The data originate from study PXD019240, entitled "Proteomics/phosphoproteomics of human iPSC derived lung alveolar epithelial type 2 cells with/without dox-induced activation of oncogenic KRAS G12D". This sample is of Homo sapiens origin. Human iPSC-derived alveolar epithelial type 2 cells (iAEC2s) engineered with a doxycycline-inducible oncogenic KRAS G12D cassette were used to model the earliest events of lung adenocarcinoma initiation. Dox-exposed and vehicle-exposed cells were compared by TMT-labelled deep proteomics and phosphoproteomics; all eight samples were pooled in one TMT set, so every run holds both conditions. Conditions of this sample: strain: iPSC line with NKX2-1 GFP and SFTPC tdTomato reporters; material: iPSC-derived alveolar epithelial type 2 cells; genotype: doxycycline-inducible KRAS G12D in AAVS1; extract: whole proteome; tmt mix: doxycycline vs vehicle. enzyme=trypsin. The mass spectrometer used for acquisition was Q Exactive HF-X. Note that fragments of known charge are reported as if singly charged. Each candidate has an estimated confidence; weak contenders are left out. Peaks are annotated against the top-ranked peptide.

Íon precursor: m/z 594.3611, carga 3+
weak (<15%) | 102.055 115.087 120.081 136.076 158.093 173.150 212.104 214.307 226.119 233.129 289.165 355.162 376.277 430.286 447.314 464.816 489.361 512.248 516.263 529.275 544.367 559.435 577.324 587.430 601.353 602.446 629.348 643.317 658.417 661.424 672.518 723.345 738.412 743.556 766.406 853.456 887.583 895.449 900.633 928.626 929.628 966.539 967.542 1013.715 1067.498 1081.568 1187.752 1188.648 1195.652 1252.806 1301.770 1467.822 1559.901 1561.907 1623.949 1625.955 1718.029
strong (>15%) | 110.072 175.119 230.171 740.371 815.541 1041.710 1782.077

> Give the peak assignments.
mz,ion
175.119,y1
529.275,y4
643.317,y5
740.371,y6
853.456,y7
966.539,y8
1081.568,y9
587.430,b1
815.541,b3
928.626,b4
464.816,b4²⁺
1041.710,b5
1252.806,b7
158.093,y1-NH3
512.248,y4-NH3
723.345,y6-NH3
559.435,a1
672.518,a2
900.633,a4
1013.715,a5
212.104,internal-PN
226.119,internal-PQ
355.162,internal-PQE
102.055,E immonium
230.171,intact tag

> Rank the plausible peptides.
[TMT6plex]-K[TMT6plex]IDIIPNPQER [0.99]

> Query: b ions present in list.
b1, b3, b4, b5 and b7.

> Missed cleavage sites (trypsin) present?
The sequence shows 1: after K1.

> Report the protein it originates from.
Heat shock protein HSP 90-beta (HSP90AB1, P08238), residues 72 to 82; number of other genes with the same peptide: 1.